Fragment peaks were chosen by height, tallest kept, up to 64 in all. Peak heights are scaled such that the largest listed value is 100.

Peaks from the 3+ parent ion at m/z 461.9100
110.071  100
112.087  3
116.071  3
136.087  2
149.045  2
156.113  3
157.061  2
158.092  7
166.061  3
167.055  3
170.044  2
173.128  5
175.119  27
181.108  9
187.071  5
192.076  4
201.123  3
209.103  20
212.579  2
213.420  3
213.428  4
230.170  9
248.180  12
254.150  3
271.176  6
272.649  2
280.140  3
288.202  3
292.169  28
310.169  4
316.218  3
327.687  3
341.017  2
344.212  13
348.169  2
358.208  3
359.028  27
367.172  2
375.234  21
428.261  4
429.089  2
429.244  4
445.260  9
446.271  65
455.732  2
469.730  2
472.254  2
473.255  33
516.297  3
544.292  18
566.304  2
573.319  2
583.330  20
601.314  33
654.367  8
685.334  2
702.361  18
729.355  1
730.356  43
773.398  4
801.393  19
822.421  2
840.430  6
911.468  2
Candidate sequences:
  [TMT6plex]-NEAGEAHASIR, probability 0.99
PTMs: a TMT 6/10/11-plex tag on the N-terminus
Molecular formula: C54[13C]4H95N18[15N]O20
Precursor error: -1.7 ppm
Intensity explained: 86%
Bonds covered: 10 of 10
Source protein: Myosin-binding protein C, slow-type (MYBPC1, A0A3Q2L3W6)
Protein positions: 640-650
Organism: Equus caballus
Neutral mass: 1382.708 Da
Residues whose order the peaks leave open: none
Annotated peaks: 110.071: imm H | 446.271: y4 | 730.356: b5 | 601.314: b4 | 473.255: b2 | 292.169: y5²⁺ | 175.119: y1 | 375.234: y3 | 209.103: int AH | 583.330: y5 | 801.393: b6 | 702.361: a5 | 544.292: b3 | 344.212: b1 | 230.170: whole tag | 445.260: a2 | 181.108: int AH-CO | 654.367: y6 | 158.092: y1-NH3 | 271.176: y2-NH3 | 840.430: y8 | 187.071: int GE | 173.128: int SI-CO | 773.398: a6 | 428.261: y4-H2O | 429.244: y4-NH3 | 327.687: y6²⁺ | 201.123: int SI | 112.087: imm R-NH3 | 358.208: y3-NH3 | 288.202: y2 | 316.218: a1 | 516.297: a3 | 280.140: int AHA | 469.730: b7²⁺ | 573.319: a4 | 566.304: y5-NH3 | 911.468: y9 | 367.172: int AHAS | 822.421: y8-H2O

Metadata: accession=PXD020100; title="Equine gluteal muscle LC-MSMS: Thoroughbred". Organism(s): Equus caballus. Experimental condition: strain: Thoroughbred; material: gluteus medius muscle; mixed groups: 5 RER-susceptible and 5 control horses in one TMT11 multiplex. Protein cleavage by trypsin. Mass spectrometer: Q Exactive HF.